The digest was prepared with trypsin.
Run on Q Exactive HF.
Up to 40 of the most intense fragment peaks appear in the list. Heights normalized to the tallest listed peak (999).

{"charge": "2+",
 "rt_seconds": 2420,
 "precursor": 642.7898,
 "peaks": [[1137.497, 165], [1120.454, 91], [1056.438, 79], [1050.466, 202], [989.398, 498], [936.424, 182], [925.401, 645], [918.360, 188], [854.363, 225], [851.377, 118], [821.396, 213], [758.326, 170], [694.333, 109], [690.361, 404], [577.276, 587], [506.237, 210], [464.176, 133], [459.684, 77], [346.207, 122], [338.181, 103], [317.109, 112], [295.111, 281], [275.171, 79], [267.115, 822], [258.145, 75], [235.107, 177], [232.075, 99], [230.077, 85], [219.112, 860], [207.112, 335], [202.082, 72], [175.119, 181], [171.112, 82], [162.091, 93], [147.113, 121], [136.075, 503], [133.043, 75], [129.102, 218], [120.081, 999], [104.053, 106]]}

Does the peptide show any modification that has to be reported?
Yes. Modification list: carbamidomethylation on C8.

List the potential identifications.
FSNDMIAC(+57.02)AQK - very high

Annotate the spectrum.
120.081  immonium F
577.276  y5
690.361  y6
207.112  a2
129.102  y1-H2O
821.396  y7
506.237  y4
1050.466  y9
936.424  y8
235.107  b2
1137.497  y10
464.176  b4
346.207  y3
147.113  y1
317.109  internal-SND
104.053  immonium M
232.075  internal-AC(+57.02)
1120.454  b10-H2O
230.077  internal-ND
275.171  y2
258.145  y2-NH3
133.043  immonium C(cam)
202.082  internal-SN

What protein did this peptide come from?
Uncharacterized protein (A0A7M7Q3P4), residues 1024 to 1034.